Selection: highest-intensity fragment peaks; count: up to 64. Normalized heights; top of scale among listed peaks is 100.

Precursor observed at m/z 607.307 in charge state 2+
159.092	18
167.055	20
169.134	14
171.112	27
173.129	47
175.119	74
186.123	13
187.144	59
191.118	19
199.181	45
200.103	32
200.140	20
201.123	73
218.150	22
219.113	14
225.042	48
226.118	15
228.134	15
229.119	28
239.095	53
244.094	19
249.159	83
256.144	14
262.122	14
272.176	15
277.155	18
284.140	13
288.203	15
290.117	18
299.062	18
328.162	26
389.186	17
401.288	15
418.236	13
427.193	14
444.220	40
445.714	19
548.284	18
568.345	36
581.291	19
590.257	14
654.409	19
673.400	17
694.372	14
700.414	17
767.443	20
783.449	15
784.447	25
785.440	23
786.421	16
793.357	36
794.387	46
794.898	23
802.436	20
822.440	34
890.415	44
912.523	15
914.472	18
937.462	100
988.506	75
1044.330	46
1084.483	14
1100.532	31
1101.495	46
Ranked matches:
#1 LYDGALYEAAK 0.99
Modified residues: none | Calculated monoisotopic mass: 1212.6027 Da | Backbone bonds with an ion: 7 of 10 | Precursor neutral mass: 1212.599 Da | Order not fixed by the main ion series: G4-A5, E8-A9, A10-K11
Identified fragments:
159.092	18 <none>
167.055	20 <none>
169.134	14 <none>
171.112	27 <none>
173.129	47 <none>
175.119	74 <none>
186.123	13 <none>
187.144	59 <none>
191.118	19 <none>
199.181	45 <none>
200.103	32 <none>
200.140	20 <y(2)-H2O>
201.123	73 <y(2)-NH3>
218.150	22 <y(2)>
219.113	14 <none>
225.042	48 <none>
226.118	15 <none>
228.134	15 <none>
229.119	28 <none>
239.095	53 <none>
244.094	19 <DGA internal>
249.159	83 <a(2)>
256.144	14 <none>
262.122	14 <none>
272.176	15 <none>
277.155	18 <b(2)>
284.140	13 <none>
288.203	15 <none>
290.117	18 <none>
299.062	18 <none>
328.162	26 <none>
389.186	17 <none>
401.288	15 <none>
418.236	13 <y(4)>
427.193	14 <none>
444.220	40 <none>
445.714	19 <none>
548.284	18 <none>
568.345	36 <none>
581.291	19 <y(5)>
590.257	14 <none>
654.409	19 <none>
673.400	17 <none>
694.372	14 <y(6)>
700.414	17 <none>
767.443	20 <none>
783.449	15 <none>
784.447	25 <none>
785.440	23 <none>
786.421	16 <none>
793.357	36 <none>
794.387	46 <none>
794.898	23 <none>
802.436	20 <none>
822.440	34 <y(8)>
890.415	44 <none>
912.523	15 <none>
914.472	18 <none>
937.462	100 <y(9)>
988.506	75 <none>
1044.330	46 <none>
1084.483	14 <none>
1100.532	31 <y(10)>
1101.495	46 <none>

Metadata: Organism(s): Nicotiana benthamiana. Sample details: material: leaf; treatment: biotin labelling; time: 30 min; extract: streptavidin enrichment of biotinylated proteins. Digestion enzyme: trypsin. The instrument in this experiment was Q Exactive; ions were fragmented by HCD.